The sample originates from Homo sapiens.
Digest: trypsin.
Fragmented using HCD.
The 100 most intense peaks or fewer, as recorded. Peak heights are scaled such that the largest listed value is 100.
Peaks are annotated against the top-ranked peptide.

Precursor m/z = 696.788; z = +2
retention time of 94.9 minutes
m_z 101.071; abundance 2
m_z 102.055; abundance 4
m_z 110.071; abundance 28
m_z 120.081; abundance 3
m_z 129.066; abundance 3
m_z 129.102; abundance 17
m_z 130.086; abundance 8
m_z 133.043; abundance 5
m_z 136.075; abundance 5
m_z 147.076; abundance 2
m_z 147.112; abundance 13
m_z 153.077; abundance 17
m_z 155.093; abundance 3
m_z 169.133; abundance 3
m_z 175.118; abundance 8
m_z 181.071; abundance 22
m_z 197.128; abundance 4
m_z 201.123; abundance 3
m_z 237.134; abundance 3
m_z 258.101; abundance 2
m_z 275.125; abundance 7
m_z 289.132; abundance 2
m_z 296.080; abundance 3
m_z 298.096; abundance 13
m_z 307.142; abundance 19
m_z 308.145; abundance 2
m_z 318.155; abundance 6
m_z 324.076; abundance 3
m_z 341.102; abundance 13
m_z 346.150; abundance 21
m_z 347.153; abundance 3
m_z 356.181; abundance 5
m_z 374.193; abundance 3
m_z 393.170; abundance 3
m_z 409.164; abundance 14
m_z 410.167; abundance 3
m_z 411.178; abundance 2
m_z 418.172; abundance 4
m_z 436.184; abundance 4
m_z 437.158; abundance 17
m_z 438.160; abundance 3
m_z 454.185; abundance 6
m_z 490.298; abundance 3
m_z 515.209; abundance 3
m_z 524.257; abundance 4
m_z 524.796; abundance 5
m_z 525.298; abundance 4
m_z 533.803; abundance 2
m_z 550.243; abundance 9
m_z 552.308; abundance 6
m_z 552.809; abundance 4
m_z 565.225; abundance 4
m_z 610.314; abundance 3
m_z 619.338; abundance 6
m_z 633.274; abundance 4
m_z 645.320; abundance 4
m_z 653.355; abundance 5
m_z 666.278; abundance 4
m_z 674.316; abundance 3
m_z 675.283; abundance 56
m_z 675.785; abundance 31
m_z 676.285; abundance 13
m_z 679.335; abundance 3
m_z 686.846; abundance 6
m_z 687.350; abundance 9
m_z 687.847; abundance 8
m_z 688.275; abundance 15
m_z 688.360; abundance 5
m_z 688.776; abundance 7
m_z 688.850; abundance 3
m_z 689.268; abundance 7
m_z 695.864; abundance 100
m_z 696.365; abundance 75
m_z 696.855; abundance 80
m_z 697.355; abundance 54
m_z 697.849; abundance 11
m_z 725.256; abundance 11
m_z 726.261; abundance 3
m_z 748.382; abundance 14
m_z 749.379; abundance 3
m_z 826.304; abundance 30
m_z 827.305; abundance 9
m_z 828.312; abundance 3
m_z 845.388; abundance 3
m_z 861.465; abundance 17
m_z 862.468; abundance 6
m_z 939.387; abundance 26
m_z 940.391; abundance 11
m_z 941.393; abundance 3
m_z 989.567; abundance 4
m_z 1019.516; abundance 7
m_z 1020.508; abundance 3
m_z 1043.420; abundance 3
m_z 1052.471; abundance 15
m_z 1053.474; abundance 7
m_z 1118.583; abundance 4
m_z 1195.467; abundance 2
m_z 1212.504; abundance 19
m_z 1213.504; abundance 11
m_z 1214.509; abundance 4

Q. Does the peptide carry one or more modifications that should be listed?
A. Yes - carbamylation on the N-terminus, carbamidomethylation on C2, carbamidomethylation on C6 and carbamidomethylation on C9.

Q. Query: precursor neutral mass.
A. 1391.561 Da [(m/z − 1.00728) × 2].

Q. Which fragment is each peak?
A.
147.112 y1
307.142 y2
436.184 y3
565.225 y4
725.256 y5
826.304 y6
939.387 y7
1052.471 y8
1212.504 y9
181.071 b1
341.102 b2
454.185 b3
129.102 y1-H2O
130.086 y1-NH3
289.132 y2-H2O
418.172 y3-H2O
1195.467 y9-NH3
153.077 a1
688.275 p-NH3²⁺
102.055 E immonium
110.071 H immonium
133.043 C(cam) immonium
308.145 y2 M+1
688.776 p-NH3²⁺ M+1
726.261 y5 M+1
827.305 y6 M+1
828.312 y6 M+2
940.391 y7 M+1
941.393 y7 M+2
1053.474 y8 M+1
1213.504 y9 M+1
1214.509 y9 M+2

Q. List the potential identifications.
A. (+43.01)-HC(+57.02)LLTC(+57.02)EEC(+57.02)K
Conf.: 0.99

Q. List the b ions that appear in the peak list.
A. b1, b2 and b3.

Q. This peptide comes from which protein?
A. OCIA domain-containing protein 2 (OCIAD2, Q56VL3), residues 129 to 138.

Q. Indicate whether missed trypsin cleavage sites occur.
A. Missed cleavages: none.

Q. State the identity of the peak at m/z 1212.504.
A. Ion y9 is the peak at m/z 1212.504: the last 9 residues (CLLTCEECK), charge 1+.